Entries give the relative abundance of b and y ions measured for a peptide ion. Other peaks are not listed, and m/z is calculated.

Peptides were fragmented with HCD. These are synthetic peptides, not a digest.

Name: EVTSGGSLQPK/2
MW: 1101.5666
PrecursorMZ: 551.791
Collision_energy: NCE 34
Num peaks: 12
147.1128 9 y1
229.1183 39 b2
244.1656 100 y2
330.1660 4 b3
372.2242 13 y3
387.2112 4 y8++
485.3082 9 y4
572.3402 11 y5
629.3617 31 y6
686.3832 91 y7
773.4152 70 y8
874.4629 83 y9

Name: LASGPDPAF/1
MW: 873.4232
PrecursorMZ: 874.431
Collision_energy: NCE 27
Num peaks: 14
185.1284 3 b2
237.1234 2 y2
272.1605 5 b3
329.1819 5 b4
334.1761 100 y3
426.2347 2 b5
449.2031 5 y4
541.2617 45 b6
546.2559 41 y5
603.2773 41 y6
638.3144 4 b7
690.3093 75 y7
709.3515 30 b8
761.3464 10 y8

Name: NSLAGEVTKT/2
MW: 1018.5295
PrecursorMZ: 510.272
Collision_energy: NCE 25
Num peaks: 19
120.0655 8 y1
202.0822 34 b2
248.1605 12 y2
315.1663 39 b3
349.2082 11 y3
386.2034 12 b4
409.7346 5 y8++
448.2766 6 y4
450.7429 8 b9++
453.2505 2 y9++
572.2675 3 b6
577.3192 8 y5
634.3406 53 y6
671.3359 3 b7
705.3777 100 y7
772.3835 4 b8
818.4618 48 y8
900.4785 2 b9
905.4938 6 y9

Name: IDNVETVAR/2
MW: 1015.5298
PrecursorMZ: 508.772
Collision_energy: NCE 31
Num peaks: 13
175.1190 23 y1
229.1183 32 b2
246.1561 16 y2
343.1612 36 b3
345.2245 8 y3
394.7167 2 y7++
442.2296 5 b4
446.2722 35 y4
575.3148 100 y5
674.3832 28 y6
771.3883 7 b7
788.4261 55 y7
903.4531 59 y8

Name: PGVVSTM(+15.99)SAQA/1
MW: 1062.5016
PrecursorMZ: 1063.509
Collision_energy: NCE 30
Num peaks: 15
155.0815 22 b2
218.1135 13 y2
254.1499 100 b3
289.1506 6 y3
353.2183 100 b4
376.1827 7 y4
440.2504 45 b5
523.2181 8 y5
541.2980 21 b6
688.3334 22 b7
711.2978 9 y7
775.3655 34 b8
810.3662 21 y8
846.4026 40 b9
974.4612 51 b10

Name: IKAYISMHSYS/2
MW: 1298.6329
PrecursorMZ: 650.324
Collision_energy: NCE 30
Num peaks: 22
106.0499 5 y1
242.1863 60 b2
269.1132 16 y2
313.2234 25 b3
356.1452 14 y3
472.7548 14 b8++
476.2867 11 b4
493.2041 43 y4
494.2157 6 y8++
516.2708 26 b9++
589.3708 6 b5
593.7817 51 y10++
597.8024 12 b10++
624.2446 13 y5
711.2767 41 y6
807.4433 5 b7
824.3607 27 y7
944.5023 10 b8
987.4241 34 y8
1031.5343 8 b9
1058.4612 100 y9
1186.5562 8 y10

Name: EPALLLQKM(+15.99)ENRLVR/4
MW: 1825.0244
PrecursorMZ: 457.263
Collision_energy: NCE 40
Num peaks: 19
175.1190 100 y1
227.1026 3 b2
274.1874 8 y2
329.2114 40 y5++
387.2714 12 y3
393.7327 14 y6++
434.9152 8 y10+++
467.2504 15 y7++
472.6099 10 y11+++
510.3046 4 y12+++
520.7941 7 b9++
524.3079 3 b5
531.2979 31 y8++
551.3115 6 b14+++
595.3271 39 y9++
651.8692 38 y10++
657.4155 4 y5
708.4112 15 y11++
800.4718 26 y13++

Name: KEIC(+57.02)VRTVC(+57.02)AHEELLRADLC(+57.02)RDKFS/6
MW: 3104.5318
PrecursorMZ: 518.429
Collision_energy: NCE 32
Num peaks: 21
106.0499 100 y1
253.1183 27 y2
258.1448 9 b2
381.2133 9 y3
452.2288 9 b11+++
463.2317 27 y7++
495.2430 18 b12+++
531.2595 5 b4
538.2572 9 b13+++
541.6155 14 y13+++
556.2637 9 y9++
573.7916 9 b9++
584.6297 27 y14+++
609.3101 9 b10++
630.3279 50 b5
653.9950 9 y16+++
677.8395 32 b11++
707.3386 27 y17+++
747.3983 9 y12++
811.9196 9 y13++
876.4409 18 y14++

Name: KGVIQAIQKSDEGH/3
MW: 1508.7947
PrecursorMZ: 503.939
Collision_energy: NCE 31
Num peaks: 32
156.0768 91 y1
186.1237 5 b2
213.0982 42 y2
263.6710 20 b5++
285.1921 12 b3
299.1896 8 b6++
336.6510 15 y6++
342.1408 31 y3
355.7316 7 b7++
398.2762 23 b4
400.6803 12 y7++
457.1678 20 y4
457.2223 8 y8++
492.7409 11 y9++
526.3348 24 b5
527.3244 9 b10++
544.1998 100 y5
556.7702 23 y10++
584.8379 15 b11++
597.3719 86 b6
613.3122 38 y11++
649.3591 4 b12++
662.8464 15 y12++
672.2947 80 y6
677.8699 8 b13++
691.3572 78 y13++
710.4559 47 b7
800.3533 34 y7
838.5145 22 b8
913.4374 26 y8
984.4745 27 y9
1112.5331 7 y10

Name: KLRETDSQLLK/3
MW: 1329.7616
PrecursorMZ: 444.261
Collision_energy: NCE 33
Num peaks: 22
147.1128 86 y1
242.1863 6 b2
260.1969 40 y2
314.6925 2 b5++
372.2060 11 b6++
373.2809 13 y3
398.2874 2 b3
415.7220 53 b7++
479.7513 43 b8++
501.3395 4 y4
536.2933 14 b9++
545.2986 12 y9++
588.3715 23 y5
592.8353 6 b10++
601.8406 100 y10++
628.3777 3 b5
703.3985 8 y6
743.4046 15 b6
804.4462 3 y7
933.4888 2 y8
958.4952 28 b8
1071.5793 9 b9